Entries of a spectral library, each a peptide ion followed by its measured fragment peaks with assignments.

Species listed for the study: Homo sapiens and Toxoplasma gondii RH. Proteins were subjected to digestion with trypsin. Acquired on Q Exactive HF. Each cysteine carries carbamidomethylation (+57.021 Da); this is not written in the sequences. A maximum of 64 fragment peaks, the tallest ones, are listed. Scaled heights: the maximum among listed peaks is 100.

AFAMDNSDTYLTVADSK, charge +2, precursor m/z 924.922
<peaks>
1) 1492.599/79.5
2) 1429.663/23.8
3) 1345.519/76.4
4) 1308.686/16.7
5) 1235.612/21.0
6) 1199.573/13.5 [y11]
7) 1182.461/100.0
8) 1141.527/10.5
9) 1136.532/12.9
10) 1111.417/20.3
11) 1103.555/13.0
12) 1081.513/45.6
13) 1067.510/10.9
14) 1007.482/12.1
15) 997.517/16.5 [y9]
16) 994.533/10.4
17) 982.383/33.0
18) 938.477/7.4
19) 915.439/22.0
20) 906.446/39.5
21) 900.465/7.5
22) 896.470/15.8 [y8]
23) 881.329/11.9
24) 870.509/7.5
25) 835.393/9.3
26) 797.405/6.2
27) 786.749/12.5
28) 775.407/6.3
29) 760.477/23.6
30) 757.882/13.7
31) 733.413/10.5 [y7]
32) 728.333/4.7
33) 718.884/4.2
34) 653.292/4.1
35) 628.341/11.7
36) 620.327/17.1 [y6]
37) 569.306/12.3
38) 519.280/8.5 [y5]
39) 510.708/2.5
40) 502.191/2.7
41) 493.217/3.3
42) 479.254/3.2
43) 470.233/2.3
44) 451.245/2.5
45) 426.195/3.5
46) 422.168/3.6
47) 420.210/11.0 [y4]
48) 401.215/5.6
49) 349.174/3.2 [y3]
50) 340.190/2.7
51) 329.147/2.2
52) 290.150/8.2 [b3]
53) 285.156/2.3
54) 280.167/2.0
55) 234.145/4.4 [y2]
56) 219.113/8.9 [b2]
57) 211.145/2.3
58) 191.118/6.2 [a2]
59) 175.119/5.2
60) 159.087/2.5
61) 147.113/2.4 [y1]
62) 136.076/2.5 [immonium Y]
63) 129.103/2.9 [y1-H2O]
64) 120.081/4.1 [immonium F]
</peaks>
Match probability: 99%

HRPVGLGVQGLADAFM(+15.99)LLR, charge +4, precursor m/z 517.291
<peaks>
1) 1001.563/42.4 [b10]
2) 952.487/23.7 [y8]
3) 888.495/79.7 [y8-CH4SO]
4) 881.464/67.0 [y7]
5) 870.497/23.9
6) 817.453/44.1 [y7-CH4SO]
7) 816.471/100.0 [b8]
8) 788.481/38.1
9) 717.416/98.4 [b7]
10) 702.434/25.8 [y6-CH4SO]
11) 695.395/31.1 [y5]
12) 631.392/27.0 [y5-CH4SO]
13) 548.321/20.4 [y4]
14) 518.916/10.5
15) 501.285/46.0 [b10 2+]
16) 484.323/25.2 [y4-CH4SO]
17) 475.243/6.8
18) 472.775/12.1 [b9 2+]
19) 425.215/8.4
20) 415.038/7.7
21) 408.744/9.8 [b8 2+]
22) 401.289/20.7 [y3]
23) 394.745/7.5
24) 359.034/4.1
25) 325.091/4.6
26) 320.595/3.8
27) 305.858/4.3
28) 299.171/3.0 [int QGL]
29) 299.063/21.1
30) 294.171/7.0 [b2]
31) 288.204/7.9 [y2]
32) 263.139/2.6
33) 234.143/2.3
34) 227.103/4.1
35) 214.088/2.2
36) 212.103/2.5
37) 211.316/2.4
38) 211.144/4.1
39) 201.124/5.8
40) 187.071/2.8 [int AD]
41) 183.150/4.2
42) 175.120/10.1 [y1]
43) 173.129/2.9
44) 159.092/1.9
45) 149.044/1.6
46) 147.113/2.3
47) 143.118/2.2
48) 136.076/4.4
49) 129.102/3.8
50) 123.081/1.4
51) 120.081/15.6 [immonium F]
52) 115.088/1.1
53) 110.071/1.7 [immonium H]
54) 102.056/1.3
55) 101.072/1.3 [immonium Q]
</peaks>
Match probability: 99%

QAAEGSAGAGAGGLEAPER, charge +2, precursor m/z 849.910
<peaks>
1) 1499.702/33.6 [y17]
2) 1428.673/43.4 [y16]
3) 1359.500/7.3
4) 1299.630/78.8 [y15]
5) 1281.598/5.9
6) 1272.474/8.7
7) 1242.616/36.5 [y14]
8) 1209.534/4.9
9) 1184.495/4.7
10) 1155.577/55.5 [y13]
11) 1114.467/15.4
12) 1091.489/6.7
13) 1084.541/100.0 [y12]
14) 1027.509/30.3 [y11]
15) 1012.422/5.0
16) 962.454/8.8
17) 956.481/71.2 [y10]
18) 944.434/2.8
19) 939.434/4.3
20) 936.424/4.3
21) 922.391/2.5
22) 913.396/4.1
23) 899.455/14.7 [y9]
24) 840.902/34.3 [prec-H2O 2+]
25) 833.414/20.4
26) 831.895/5.5
27) 828.424/31.5 [y8]
28) 823.367/2.2
29) 815.371/3.6
30) 810.388/1.8
31) 807.367/3.0
32) 800.879/2.2
33) 794.656/2.2
34) 792.353/2.7
35) 786.379/2.1
36) 776.376/4.3
37) 771.391/5.4
38) 753.340/2.6
39) 718.337/1.9
40) 711.297/3.7
41) 701.825/5.9
42) 684.322/2.3
43) 681.164/2.3
44) 654.264/2.4
45) 652.310/4.9
46) 647.348/10.1
47) 601.294/4.9 [y5]
48) 597.267/2.4 [b7-H2O]
49) 583.255/1.9
50) 580.245/3.3
51) 543.219/3.2
52) 537.274/3.1
53) 526.222/3.3 [b6-H2O]
54) 509.202/3.7
55) 472.253/13.5 [y4]
56) 440.179/3.1 [b5-NH3]
57) 401.217/5.3 [y3]
58) 382.170/3.9 [b4-H2O]
59) 271.141/2.5 [b3]
60) 258.109/1.9 [int AEG]
61) 254.114/2.5 [b3-NH3]
62) 246.145/2.5
63) 200.104/1.9 [b2]
64) 175.120/3.4 [y1]
</peaks>
Match probability: 99%

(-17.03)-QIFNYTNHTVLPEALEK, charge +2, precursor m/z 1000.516
<peaks>
1) 1611.761/22.9 [b14]
2) 1601.801/27.9
3) 1530.791/19.7
4) 1459.748/16.3
5) 1391.708/8.2
6) 1355.702/51.3
7) 1351.711/16.1 [y12]
8) 1314.655/100.0 [b11]
9) 1297.624/25.5 [b11-NH3]
10) 1292.656/9.2
11) 1270.650/6.3
12) 1250.713/11.8
13) 1201.582/48.0 [b10]
14) 1193.556/7.9
15) 1183.562/45.0 [b10-H2O]
16) 1179.558/6.6
17) 1173.585/6.9
18) 1165.567/4.9
19) 1136.633/24.0 [y10]
20) 1109.577/4.2
21) 1102.495/39.9 [b9]
22) 1084.482/22.1 [b9-H2O]
23) 1077.543/8.0
24) 1073.518/12.2
25) 1058.477/13.2
26) 1054.597/23.8
27) 1047.505/3.9
28) 1041.571/9.4
29) 1035.509/6.7
30) 983.457/8.1
31) 973.469/33.9
32) 968.438/3.8
33) 957.477/11.3
34) 945.459/5.6
35) 938.443/3.5
36) 934.491/3.9
37) 911.396/7.8
38) 904.440/3.2
39) 898.527/5.6 [y8]
40) 829.431/3.3
41) 819.444/5.2
42) 804.408/3.1
43) 799.461/17.0 [y7]
44) 788.401/3.5
45) 763.378/3.1
46) 750.344/5.6 [b6]
47) 732.339/5.6 [b6-H2O]
48) 686.375/52.1 [y6]
49) 668.363/3.1 [y6-H2O]
50) 666.356/3.6
51) 649.298/15.0 [b5]
52) 540.264/7.1 [int PEALE]
53) 515.281/4.5
54) 486.236/5.0 [b4]
55) 460.276/8.8 [y4]
56) 441.215/3.3
57) 411.227/3.9 [int LPEA]
58) 389.238/4.7 [y3]
59) 298.140/7.4 [int PEA]
60) 276.156/3.4 [y2]
61) 262.119/3.4 [int FN]
62) 258.145/4.8 [y2-H2O]
63) 252.120/5.6
64) 227.103/3.7 [int PE]
</peaks>
Match probability: 99%